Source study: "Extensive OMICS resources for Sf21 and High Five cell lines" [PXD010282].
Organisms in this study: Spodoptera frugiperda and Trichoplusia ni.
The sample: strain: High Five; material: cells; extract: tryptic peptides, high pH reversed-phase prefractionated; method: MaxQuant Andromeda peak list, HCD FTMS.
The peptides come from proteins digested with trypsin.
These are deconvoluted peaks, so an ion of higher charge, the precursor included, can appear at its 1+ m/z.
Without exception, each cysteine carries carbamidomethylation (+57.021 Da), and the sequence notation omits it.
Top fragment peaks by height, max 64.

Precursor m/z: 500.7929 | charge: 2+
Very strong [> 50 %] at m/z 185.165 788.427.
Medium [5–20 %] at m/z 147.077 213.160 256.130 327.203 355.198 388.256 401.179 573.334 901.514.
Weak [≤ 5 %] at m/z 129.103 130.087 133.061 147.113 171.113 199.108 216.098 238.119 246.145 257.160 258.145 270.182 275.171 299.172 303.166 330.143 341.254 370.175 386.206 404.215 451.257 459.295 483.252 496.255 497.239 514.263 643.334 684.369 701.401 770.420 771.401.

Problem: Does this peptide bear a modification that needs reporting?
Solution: No, there is none to report.

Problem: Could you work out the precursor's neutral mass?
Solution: The calculation (m/z − 1.00728) × 2 returns 999.571 Da.

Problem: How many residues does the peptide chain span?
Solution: Peptide length = 9 residues.

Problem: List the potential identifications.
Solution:
* VISQNALQK, very strong

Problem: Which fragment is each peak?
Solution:
mz,ion
147.113,y1 +K
275.171,y2 +Q
388.256,y3 +L
459.295,y4 +A
573.334,y5 +N
701.401,y6 +Q
788.427,y7 +S
901.514,y8 +I
451.257,y8^2
213.160,b2 +VI
129.103,y1-H2O
130.087,y1-NH3
257.160,y2-H2O
258.145,y2-NH3
684.369,y6-NH3
770.420,y7-H2O
771.401,y7-NH3
386.206,y7-NH3^2
185.165,a2
216.098,internal-SQ
299.172,internal-NAL
330.143,internal-SQN
401.179,internal-SQNA